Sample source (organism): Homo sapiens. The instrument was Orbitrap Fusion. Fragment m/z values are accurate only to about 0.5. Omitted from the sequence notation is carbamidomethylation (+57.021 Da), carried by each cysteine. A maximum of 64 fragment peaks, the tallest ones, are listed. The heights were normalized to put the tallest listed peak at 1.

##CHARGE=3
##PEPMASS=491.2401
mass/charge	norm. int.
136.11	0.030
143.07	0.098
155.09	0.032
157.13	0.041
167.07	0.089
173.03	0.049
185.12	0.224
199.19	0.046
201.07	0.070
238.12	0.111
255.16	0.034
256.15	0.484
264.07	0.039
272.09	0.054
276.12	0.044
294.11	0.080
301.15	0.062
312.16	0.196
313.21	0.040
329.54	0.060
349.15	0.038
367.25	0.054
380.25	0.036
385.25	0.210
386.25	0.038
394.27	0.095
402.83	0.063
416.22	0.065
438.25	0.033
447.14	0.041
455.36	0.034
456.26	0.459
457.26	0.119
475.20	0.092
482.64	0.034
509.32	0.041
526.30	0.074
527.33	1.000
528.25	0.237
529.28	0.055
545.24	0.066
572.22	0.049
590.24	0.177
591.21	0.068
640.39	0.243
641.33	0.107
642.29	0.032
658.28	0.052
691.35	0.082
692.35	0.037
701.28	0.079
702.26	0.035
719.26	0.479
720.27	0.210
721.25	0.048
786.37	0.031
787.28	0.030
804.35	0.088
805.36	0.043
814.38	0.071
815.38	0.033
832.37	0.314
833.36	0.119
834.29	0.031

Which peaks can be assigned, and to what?
| m/z | ion |
|---|---|
| 185.12 | y1 +R[Label:13C(6)15N(4)] |
| 256.15 | y2 +A |
| 385.25 | y3 +E |
| 456.26 | y4 +A |
| 527.33 | y5 +A |
| 640.39 | y6 +L |
| 312.16 | b3 +SSH |
| 475.20 | b4 +Y |
| 590.24 | b5 +D |
| 719.26 | b6 +E |
| 832.37 | b7 +L |
| 167.07 | y1-H2O |
| 367.25 | y3-H2O |
| 438.25 | y4-H2O |
| 294.11 | b3-H2O |
| 701.28 | b6-H2O |
| 814.38 | b7-H2O |
| 238.12 | y2-H2O or b4++ |
| 136.11 | immonium Y |
| 386.25 | y3 13C |
| 457.26 | y4 13C |
| 528.25 | y5 13C |
| 591.21 | b5 13C |
| 641.33 | y6 13C |
| 702.26 | b6-H2O 13C |
| 720.27 | b6 13C |
| 815.38 | b7-H2O 13C |
| 833.36 | b7 13C |

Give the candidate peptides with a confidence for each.
SSHYDELLAAEAR[Label:13C(6)15N(4)]
Match confidence: 0.99

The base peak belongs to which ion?
m/z 527.33, ion y5, the last 5 residues (AAEAR), charge 1+.